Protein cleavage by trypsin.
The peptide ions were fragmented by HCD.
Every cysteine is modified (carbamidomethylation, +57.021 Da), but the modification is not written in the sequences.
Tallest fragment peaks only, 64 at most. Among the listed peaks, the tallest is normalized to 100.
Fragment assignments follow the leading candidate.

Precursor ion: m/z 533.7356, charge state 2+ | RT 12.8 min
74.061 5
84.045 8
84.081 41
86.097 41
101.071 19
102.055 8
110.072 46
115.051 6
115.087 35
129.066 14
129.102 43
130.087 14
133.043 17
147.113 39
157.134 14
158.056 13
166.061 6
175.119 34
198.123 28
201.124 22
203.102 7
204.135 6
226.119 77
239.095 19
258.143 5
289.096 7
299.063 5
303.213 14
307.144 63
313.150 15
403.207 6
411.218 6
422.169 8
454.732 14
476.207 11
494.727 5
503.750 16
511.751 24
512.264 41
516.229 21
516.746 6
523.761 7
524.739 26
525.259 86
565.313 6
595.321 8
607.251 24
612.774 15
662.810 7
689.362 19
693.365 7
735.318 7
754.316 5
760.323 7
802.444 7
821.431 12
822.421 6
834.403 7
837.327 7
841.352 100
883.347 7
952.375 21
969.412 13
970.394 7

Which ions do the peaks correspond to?
84.045 → imm Q-NH3
84.081 → imm K-NH3
101.071 → imm Q
129.102 → y1-H2O
130.087 → y1-NH3
133.043 → imm C(cam)
147.113 → y1
198.123 → a2
226.119 → b2
307.144 → y2
313.150 → b3
422.169 → y3
476.207 → y8-H2O++
607.251 → y5
754.316 → y6
760.323 → b7
841.352 → y7
952.375 → y8-NH3
969.412 → y8

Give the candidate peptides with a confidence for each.
PQSFGQDCK
Match confidence: 99%
Runners-up: -

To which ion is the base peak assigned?
Ion: y7. m/z: 841.352. Corresponds to the last 7 residues (SFGQDCK), charge 1+.

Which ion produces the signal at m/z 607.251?
At m/z 607.251 the ion is y5, which denotes the last 5 residues (GQDCK), charge 1+.